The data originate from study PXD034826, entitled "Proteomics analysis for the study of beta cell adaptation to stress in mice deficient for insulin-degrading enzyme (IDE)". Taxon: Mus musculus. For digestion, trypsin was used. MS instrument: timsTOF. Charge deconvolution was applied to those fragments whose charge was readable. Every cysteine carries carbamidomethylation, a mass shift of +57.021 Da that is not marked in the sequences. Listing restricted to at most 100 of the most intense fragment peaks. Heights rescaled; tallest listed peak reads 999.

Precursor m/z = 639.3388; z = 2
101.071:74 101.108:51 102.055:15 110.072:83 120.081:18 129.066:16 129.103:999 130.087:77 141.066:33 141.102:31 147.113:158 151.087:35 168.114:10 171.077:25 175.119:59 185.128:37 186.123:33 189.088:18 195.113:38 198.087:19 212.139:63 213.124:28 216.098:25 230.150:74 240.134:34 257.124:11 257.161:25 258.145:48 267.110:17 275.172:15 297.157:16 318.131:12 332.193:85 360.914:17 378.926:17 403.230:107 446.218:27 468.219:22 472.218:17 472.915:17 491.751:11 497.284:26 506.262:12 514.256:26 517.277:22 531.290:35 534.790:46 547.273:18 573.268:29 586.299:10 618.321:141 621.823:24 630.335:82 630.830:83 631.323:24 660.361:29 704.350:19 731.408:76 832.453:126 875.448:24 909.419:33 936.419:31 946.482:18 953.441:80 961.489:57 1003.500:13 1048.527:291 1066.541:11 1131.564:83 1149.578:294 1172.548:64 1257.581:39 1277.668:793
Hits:
#1 KTSETLSQAGQK - 0.99
Modifications: none; Molecular formula: C52H92N16O21; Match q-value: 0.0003; From protein: Tumor protein D52 (Tpd52, Q62393); Location: 137-148; Organism: Mus musculus; Neutral mass: 1276.663 Da; Stretches of unproven order: none
Fragment matches: Imm-Q at 101.071, a1 at 101.108, Imm-E at 102.055, int AG at 129.066, y1-H2O at 129.103, y1-NH3 at 130.087, y1 at 147.113, int TS-H2O at 171.077, int TS at 189.088, int SQ-H2O at 198.087, b2-H2O at 212.139, b2-NH3 at 213.124, int SQ at 216.098, b2 at 230.150, int QAG at 257.124, y2-H2O at 257.161, y2-NH3 at 258.145, y2 at 275.172, int TSE at 318.131, y3 at 332.193, y4 at 403.230, y5 at 531.290, b5 at 547.273, y6 at 618.321, p-H2O 2+ at 630.335, p-NH3 2+ at 630.830, b6 at 660.361, y7 at 731.408, y8 at 832.453, b8 at 875.448, b9 at 946.482, y9 at 961.489, b10 at 1003.500, y10 at 1048.527, b11 at 1131.564, y11 at 1149.578, p at 1277.668